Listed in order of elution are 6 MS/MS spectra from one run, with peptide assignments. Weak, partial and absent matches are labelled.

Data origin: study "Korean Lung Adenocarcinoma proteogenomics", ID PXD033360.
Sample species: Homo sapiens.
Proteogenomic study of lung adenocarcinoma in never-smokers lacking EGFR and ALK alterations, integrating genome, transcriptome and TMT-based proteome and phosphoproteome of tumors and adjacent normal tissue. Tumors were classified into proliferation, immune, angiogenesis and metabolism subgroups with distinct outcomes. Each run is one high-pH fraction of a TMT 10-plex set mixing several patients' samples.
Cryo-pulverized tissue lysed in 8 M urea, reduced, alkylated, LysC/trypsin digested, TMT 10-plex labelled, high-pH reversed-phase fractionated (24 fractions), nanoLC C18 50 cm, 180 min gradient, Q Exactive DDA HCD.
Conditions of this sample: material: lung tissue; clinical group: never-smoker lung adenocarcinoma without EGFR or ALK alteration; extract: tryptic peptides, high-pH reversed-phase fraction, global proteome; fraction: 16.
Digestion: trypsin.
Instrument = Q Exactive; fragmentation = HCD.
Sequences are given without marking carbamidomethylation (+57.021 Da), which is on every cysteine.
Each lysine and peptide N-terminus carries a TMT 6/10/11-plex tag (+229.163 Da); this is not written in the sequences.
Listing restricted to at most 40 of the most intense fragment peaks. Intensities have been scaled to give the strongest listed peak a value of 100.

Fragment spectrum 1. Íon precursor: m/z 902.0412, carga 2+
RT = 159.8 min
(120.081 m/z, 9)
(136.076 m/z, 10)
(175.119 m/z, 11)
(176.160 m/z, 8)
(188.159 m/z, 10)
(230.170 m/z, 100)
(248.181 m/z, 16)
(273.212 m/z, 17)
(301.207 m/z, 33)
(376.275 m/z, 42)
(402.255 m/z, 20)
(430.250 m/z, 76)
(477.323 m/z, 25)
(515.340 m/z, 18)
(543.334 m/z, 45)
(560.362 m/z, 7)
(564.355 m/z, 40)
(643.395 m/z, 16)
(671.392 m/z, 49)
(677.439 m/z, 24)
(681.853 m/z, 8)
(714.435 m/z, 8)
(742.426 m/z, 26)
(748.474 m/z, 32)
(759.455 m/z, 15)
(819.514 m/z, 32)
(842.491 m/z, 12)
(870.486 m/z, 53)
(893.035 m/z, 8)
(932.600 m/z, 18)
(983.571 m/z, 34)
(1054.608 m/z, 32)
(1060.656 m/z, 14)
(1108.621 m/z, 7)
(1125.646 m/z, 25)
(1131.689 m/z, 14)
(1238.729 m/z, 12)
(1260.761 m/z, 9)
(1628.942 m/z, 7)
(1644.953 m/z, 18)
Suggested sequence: AELQAQLAALSTK with an M+1 precursor [99%]
Mods: only the fixed ones; Formula: C74[13C]8H142N18[15N]2O24; Protein's organism: Homo sapiens
Annotated peaks:
(120.081 m/z, 9) "n/a"
(136.076 m/z, 10) "n/a"
(175.119 m/z, 11) "n/a"
(176.160 m/z, 8) "n/a"
(188.159 m/z, 10) "n/a"
(230.170 m/z, 100) "whole tag"
(248.181 m/z, 16) "n/a"
(273.212 m/z, 17) "a1"
(301.207 m/z, 33) "b1"
(376.275 m/z, 42) "y1"
(402.255 m/z, 20) "a2"
(430.250 m/z, 76) "b2"
(477.323 m/z, 25) "y2"
(515.340 m/z, 18) "a3"
(543.334 m/z, 45) "b3"
(560.362 m/z, 7) "n/a"
(564.355 m/z, 40) "y3"
(643.395 m/z, 16) "a4"
(671.392 m/z, 49) "b4"
(677.439 m/z, 24) "y4"
(681.853 m/z, 8) "n/a"
(714.435 m/z, 8) "a5"
(742.426 m/z, 26) "b5"
(748.474 m/z, 32) "y5"
(759.455 m/z, 15) "n/a"
(819.514 m/z, 32) "y6"
(842.491 m/z, 12) "a6"
(870.486 m/z, 53) "b6"
(893.035 m/z, 8) "parent-NH3 2+"
(932.600 m/z, 18) "y7"
(983.571 m/z, 34) "b7"
(1054.608 m/z, 32) "b8"
(1060.656 m/z, 14) "y8"
(1108.621 m/z, 7) "b9-NH3"
(1125.646 m/z, 25) "b9"
(1131.689 m/z, 14) "y9"
(1238.729 m/z, 12) "b10"
(1260.761 m/z, 9) "n/a"
(1628.942 m/z, 7) "n/a"
(1644.953 m/z, 18) "n/a"

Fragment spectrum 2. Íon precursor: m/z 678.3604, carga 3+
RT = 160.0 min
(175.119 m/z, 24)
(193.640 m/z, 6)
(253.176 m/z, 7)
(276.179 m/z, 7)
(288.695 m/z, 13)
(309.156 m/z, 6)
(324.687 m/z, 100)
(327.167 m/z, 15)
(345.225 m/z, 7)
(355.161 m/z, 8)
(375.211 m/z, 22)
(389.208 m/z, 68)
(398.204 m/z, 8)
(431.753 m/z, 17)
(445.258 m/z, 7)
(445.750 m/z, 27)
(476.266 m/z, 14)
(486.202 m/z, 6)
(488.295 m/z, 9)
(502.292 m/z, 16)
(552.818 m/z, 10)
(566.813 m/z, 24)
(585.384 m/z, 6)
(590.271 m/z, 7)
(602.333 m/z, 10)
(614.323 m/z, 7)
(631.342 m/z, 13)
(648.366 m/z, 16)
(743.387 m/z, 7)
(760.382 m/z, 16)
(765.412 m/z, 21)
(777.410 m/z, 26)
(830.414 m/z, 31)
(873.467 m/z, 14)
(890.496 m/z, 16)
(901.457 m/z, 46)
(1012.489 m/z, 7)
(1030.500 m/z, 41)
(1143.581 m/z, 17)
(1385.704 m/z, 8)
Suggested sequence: RFDEILEASD[-18.0106]GIMVAR [80%]; alternatively RFDEILEAS[-18.0106]DGIMVAR [5%]
Localization is not certain.
Protein's organism: Homo sapiens
Annotated peaks (first sequence):
(175.119 m/z, 24) "y1"
(193.640 m/z, 6) "b1 2+"
(253.176 m/z, 7) "n/a"
(276.179 m/z, 7) "n/a"
(288.695 m/z, 13) "n/a"
(309.156 m/z, 6) "n/a"
(324.687 m/z, 100) "b3 2+"
(327.167 m/z, 15) "n/a"
(345.225 m/z, 7) "y3"
(355.161 m/z, 8) "SD[-18.0106]GI internal"
(375.211 m/z, 22) "n/a"
(389.208 m/z, 68) "b4 2+"
(398.204 m/z, 8) "n/a"
(431.753 m/z, 17) "n/a"
(445.258 m/z, 7) "n/a"
(445.750 m/z, 27) "b5 2+"
(476.266 m/z, 14) "y4"
(486.202 m/z, 6) "n/a"
(488.295 m/z, 9) "n/a"
(502.292 m/z, 16) "b6 2+"
(552.818 m/z, 10) "n/a"
(566.813 m/z, 24) "b7 2+"
(585.384 m/z, 6) "n/a"
(590.271 m/z, 7) "n/a"
(602.333 m/z, 10) "b8 2+"
(614.323 m/z, 7) "n/a"
(631.342 m/z, 13) "b3-NH3"
(648.366 m/z, 16) "b3"
(743.387 m/z, 7) "y7"
(760.382 m/z, 16) "b4-NH3"
(765.412 m/z, 21) "n/a"
(777.410 m/z, 26) "b4"
(830.414 m/z, 31) "y8"
(873.467 m/z, 14) "b5-NH3"
(890.496 m/z, 16) "b5"
(901.457 m/z, 46) "y9"
(1012.489 m/z, 7) "y10-H2O"
(1030.500 m/z, 41) "y10"
(1143.581 m/z, 17) "y11"
(1385.704 m/z, 8) "y13"

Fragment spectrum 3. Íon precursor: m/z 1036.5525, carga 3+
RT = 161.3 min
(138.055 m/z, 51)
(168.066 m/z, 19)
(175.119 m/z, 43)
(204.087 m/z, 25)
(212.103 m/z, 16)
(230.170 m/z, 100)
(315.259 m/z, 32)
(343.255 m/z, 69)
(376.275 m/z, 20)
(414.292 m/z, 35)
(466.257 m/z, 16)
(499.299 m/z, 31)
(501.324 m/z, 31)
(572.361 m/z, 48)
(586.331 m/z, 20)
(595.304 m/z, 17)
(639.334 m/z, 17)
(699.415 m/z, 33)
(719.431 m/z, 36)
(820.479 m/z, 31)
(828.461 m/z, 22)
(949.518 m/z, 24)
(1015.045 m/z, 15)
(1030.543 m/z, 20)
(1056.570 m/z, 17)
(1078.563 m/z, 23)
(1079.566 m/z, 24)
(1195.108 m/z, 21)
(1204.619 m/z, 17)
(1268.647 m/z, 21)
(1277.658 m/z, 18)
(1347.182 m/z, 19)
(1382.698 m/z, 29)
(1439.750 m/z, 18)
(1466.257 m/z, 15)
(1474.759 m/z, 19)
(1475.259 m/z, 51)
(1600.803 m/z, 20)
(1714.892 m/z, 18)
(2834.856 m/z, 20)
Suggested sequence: LASAFTEEQAVLYNQRVEEISPNIR with an M+1 precursor [99%]
Mods: only the fixed ones; Formula: C134[13C]4H221N36[15N]O44; Protein's organism: Homo sapiens
Annotated peaks:
(138.055 m/z, 51) "n/a"
(168.066 m/z, 19) "n/a"
(175.119 m/z, 43) "y1"
(204.087 m/z, 25) "n/a"
(212.103 m/z, 16) "PN internal"
(230.170 m/z, 100) "whole tag"
(315.259 m/z, 32) "a1"
(343.255 m/z, 69) "b1"
(376.275 m/z, 20) "n/a"
(414.292 m/z, 35) "b2"
(466.257 m/z, 16) "n/a"
(499.299 m/z, 31) "y4"
(501.324 m/z, 31) "b3"
(572.361 m/z, 48) "b4"
(586.331 m/z, 20) "y5"
(595.304 m/z, 17) "n/a"
(639.334 m/z, 17) "n/a"
(699.415 m/z, 33) "y6"
(719.431 m/z, 36) "b5"
(820.479 m/z, 31) "b6"
(828.461 m/z, 22) "y7"
(949.518 m/z, 24) "b7"
(1015.045 m/z, 15) "y17 2+"
(1030.543 m/z, 20) "parent-NH3 3+"
(1056.570 m/z, 17) "y9"
(1078.563 m/z, 23) "b8"
(1079.566 m/z, 24) "y18 2+"
(1195.108 m/z, 21) "n/a"
(1204.619 m/z, 17) "b19 2+"
(1268.647 m/z, 21) "n/a"
(1277.658 m/z, 18) "b10"
(1347.182 m/z, 19) "y23 2+"
(1382.698 m/z, 29) "y24 2+"
(1439.750 m/z, 18) "n/a"
(1466.257 m/z, 15) "n/a"
(1474.759 m/z, 19) "n/a"
(1475.259 m/z, 51) "n/a"
(1600.803 m/z, 20) "y13-NH3"
(1714.892 m/z, 18) "n/a"
(2834.856 m/z, 20) "n/a"

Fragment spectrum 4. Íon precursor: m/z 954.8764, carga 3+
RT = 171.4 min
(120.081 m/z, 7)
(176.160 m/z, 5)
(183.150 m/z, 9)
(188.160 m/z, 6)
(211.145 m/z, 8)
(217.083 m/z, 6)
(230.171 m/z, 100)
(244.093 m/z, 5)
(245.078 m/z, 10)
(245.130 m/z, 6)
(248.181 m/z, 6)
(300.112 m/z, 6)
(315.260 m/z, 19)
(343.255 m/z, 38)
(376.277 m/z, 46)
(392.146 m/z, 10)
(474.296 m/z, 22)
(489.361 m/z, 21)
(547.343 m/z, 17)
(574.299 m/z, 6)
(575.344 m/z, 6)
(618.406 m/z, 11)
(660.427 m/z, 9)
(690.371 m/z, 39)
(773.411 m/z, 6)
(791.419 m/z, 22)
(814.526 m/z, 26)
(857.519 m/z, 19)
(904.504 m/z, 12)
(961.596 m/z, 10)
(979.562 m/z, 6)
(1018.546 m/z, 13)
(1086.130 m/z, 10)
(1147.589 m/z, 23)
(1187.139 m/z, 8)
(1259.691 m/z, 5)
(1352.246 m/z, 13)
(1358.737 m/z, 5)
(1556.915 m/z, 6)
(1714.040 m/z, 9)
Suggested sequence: LMTDTINEPILLCRFPVEIK with an M+2 precursor [99%]
Mods: only the fixed ones; Formula: C124[13C]8H220N28[15N]2O35S2; Protein's organism: Homo sapiens
Annotated peaks:
(120.081 m/z, 7) "immonium F"
(176.160 m/z, 5) "n/a"
(183.150 m/z, 9) "PI-CO internal"
(188.160 m/z, 6) "n/a"
(211.145 m/z, 8) "PI internal"
(217.083 m/z, 6) "TD internal"
(230.171 m/z, 100) "whole tag"
(244.093 m/z, 5) "NE internal"
(245.078 m/z, 10) "n/a"
(245.130 m/z, 6) "FP internal"
(248.181 m/z, 6) "n/a"
(300.112 m/z, 6) "n/a"
(315.260 m/z, 19) "a1"
(343.255 m/z, 38) "b1"
(376.277 m/z, 46) "y1"
(392.146 m/z, 10) "n/a"
(474.296 m/z, 22) "b2"
(489.361 m/z, 21) "y2"
(547.343 m/z, 17) "n/a"
(574.299 m/z, 6) "n/a"
(575.344 m/z, 6) "b3"
(618.406 m/z, 11) "y3"
(660.427 m/z, 9) "n/a"
(690.371 m/z, 39) "b4"
(773.411 m/z, 6) "b5-H2O"
(791.419 m/z, 22) "b5"
(814.526 m/z, 26) "y5"
(857.519 m/z, 19) "y12 2+"
(904.504 m/z, 12) "b6"
(961.596 m/z, 10) "y6"
(979.562 m/z, 6) "n/a"
(1018.546 m/z, 13) "b7"
(1086.130 m/z, 10) "y16 2+"
(1147.589 m/z, 23) "b8"
(1187.139 m/z, 8) "n/a"
(1259.691 m/z, 5) "y19 2+"
(1352.246 m/z, 13) "n/a"
(1358.737 m/z, 5) "n/a"
(1556.915 m/z, 6) "n/a"
(1714.040 m/z, 9) "y12"

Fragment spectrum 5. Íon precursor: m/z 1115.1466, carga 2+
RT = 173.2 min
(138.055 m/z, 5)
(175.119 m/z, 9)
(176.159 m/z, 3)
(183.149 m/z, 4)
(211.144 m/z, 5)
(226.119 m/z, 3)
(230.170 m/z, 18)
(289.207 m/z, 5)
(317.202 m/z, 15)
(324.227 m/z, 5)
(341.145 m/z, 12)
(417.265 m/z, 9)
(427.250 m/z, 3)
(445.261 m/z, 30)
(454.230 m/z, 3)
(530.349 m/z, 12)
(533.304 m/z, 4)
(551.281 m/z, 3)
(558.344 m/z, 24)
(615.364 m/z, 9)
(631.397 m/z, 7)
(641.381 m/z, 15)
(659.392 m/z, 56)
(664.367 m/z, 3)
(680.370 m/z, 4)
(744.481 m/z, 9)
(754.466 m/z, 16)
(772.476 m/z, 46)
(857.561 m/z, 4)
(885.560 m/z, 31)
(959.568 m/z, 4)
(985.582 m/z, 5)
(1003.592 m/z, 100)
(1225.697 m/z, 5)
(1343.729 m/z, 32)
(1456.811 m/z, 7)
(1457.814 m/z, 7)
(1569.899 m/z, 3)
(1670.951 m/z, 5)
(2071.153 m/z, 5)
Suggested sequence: SQLTIIPQDPILFSGTLR with an M+1 precursor [99%]
Mods: only the fixed ones; Formula: C99[13C]4H171N24[15N]O29; Protein's organism: Homo sapiens
Annotated peaks:
(138.055 m/z, 5) "n/a"
(175.119 m/z, 9) "y1"
(176.159 m/z, 3) "n/a"
(183.149 m/z, 4) "IP-CO internal"
(211.144 m/z, 5) "IP internal"
(226.119 m/z, 3) "PQ internal"
(230.170 m/z, 18) "whole tag"
(289.207 m/z, 5) "a1"
(317.202 m/z, 15) "b1"
(324.227 m/z, 5) "IIP internal"
(341.145 m/z, 12) "PQD internal"
(417.265 m/z, 9) "a2"
(427.250 m/z, 3) "b2-H2O"
(445.261 m/z, 30) "b2"
(454.230 m/z, 3) "IPQD internal"
(530.349 m/z, 12) "a3"
(533.304 m/z, 4) "y5"
(551.281 m/z, 3) "PQDPI internal"
(558.344 m/z, 24) "b3"
(615.364 m/z, 9) "n/a"
(631.397 m/z, 7) "a4"
(641.381 m/z, 15) "b4-H2O"
(659.392 m/z, 56) "b4"
(664.367 m/z, 3) "PQDPIL internal"
(680.370 m/z, 4) "y6"
(744.481 m/z, 9) "a5"
(754.466 m/z, 16) "b5-H2O"
(772.476 m/z, 46) "b5"
(857.561 m/z, 4) "a6"
(885.560 m/z, 31) "b6"
(959.568 m/z, 4) "n/a"
(985.582 m/z, 5) "y9-H2O"
(1003.592 m/z, 100) "y9"
(1225.697 m/z, 5) "b9"
(1343.729 m/z, 32) "y12"
(1456.811 m/z, 7) "y13"
(1457.814 m/z, 7) "y13 isotope"
(1569.899 m/z, 3) "y14"
(1670.951 m/z, 5) "y15"
(2071.153 m/z, 5) "n/a"

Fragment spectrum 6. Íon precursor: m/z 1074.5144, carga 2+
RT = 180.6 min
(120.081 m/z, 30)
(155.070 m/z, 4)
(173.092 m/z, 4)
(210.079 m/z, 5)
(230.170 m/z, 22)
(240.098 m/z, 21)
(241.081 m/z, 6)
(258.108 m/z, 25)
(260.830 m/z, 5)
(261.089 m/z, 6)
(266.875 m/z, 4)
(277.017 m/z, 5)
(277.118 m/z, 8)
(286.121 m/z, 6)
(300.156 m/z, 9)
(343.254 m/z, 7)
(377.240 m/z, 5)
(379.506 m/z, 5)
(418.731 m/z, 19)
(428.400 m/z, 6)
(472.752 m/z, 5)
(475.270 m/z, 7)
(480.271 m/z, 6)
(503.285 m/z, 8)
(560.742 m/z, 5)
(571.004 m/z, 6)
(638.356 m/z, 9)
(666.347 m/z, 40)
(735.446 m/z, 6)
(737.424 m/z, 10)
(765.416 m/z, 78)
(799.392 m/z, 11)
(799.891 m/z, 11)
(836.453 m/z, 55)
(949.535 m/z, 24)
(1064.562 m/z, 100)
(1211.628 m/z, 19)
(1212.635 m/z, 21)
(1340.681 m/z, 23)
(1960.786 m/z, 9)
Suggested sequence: LCYVALDFEQEMATAAS [99%]
Mods: only the fixed ones; Formula: C91[13C]4H147N20[15N]O31S2
Annotated peaks:
(120.081 m/z, 30) "immonium F"
(155.070 m/z, 4) "n/a"
(173.092 m/z, 4) "AT internal"
(210.079 m/z, 5) "n/a"
(230.170 m/z, 22) "whole tag"
(240.098 m/z, 21) "EQ-H2O internal"
(241.081 m/z, 6) "n/a"
(258.108 m/z, 25) "EQ internal"
(260.830 m/z, 5) "n/a"
(261.089 m/z, 6) "EM internal"
(266.875 m/z, 4) "n/a"
(277.017 m/z, 5) "n/a"
(277.118 m/z, 8) "FE internal"
(286.121 m/z, 6) "n/a"
(300.156 m/z, 9) "ALD internal"
(343.254 m/z, 7) "b1"
(377.240 m/z, 5) "n/a"
(379.506 m/z, 5) "n/a"
(418.731 m/z, 19) "n/a"
(428.400 m/z, 6) "n/a"
(472.752 m/z, 5) "n/a"
(475.270 m/z, 7) "n/a"
(480.271 m/z, 6) "n/a"
(503.285 m/z, 8) "b2"
(560.742 m/z, 5) "n/a"
(571.004 m/z, 6) "n/a"
(638.356 m/z, 9) "a3"
(666.347 m/z, 40) "b3"
(735.446 m/z, 6) "n/a"
(737.424 m/z, 10) "a4"
(765.416 m/z, 78) "b4"
(799.392 m/z, 11) "n/a"
(799.891 m/z, 11) "n/a"
(836.453 m/z, 55) "b5"
(949.535 m/z, 24) "b6"
(1064.562 m/z, 100) "b7"
(1211.628 m/z, 19) "b8"
(1212.635 m/z, 21) "b8 isotope"
(1340.681 m/z, 23) "b9"
(1960.786 m/z, 9) "n/a"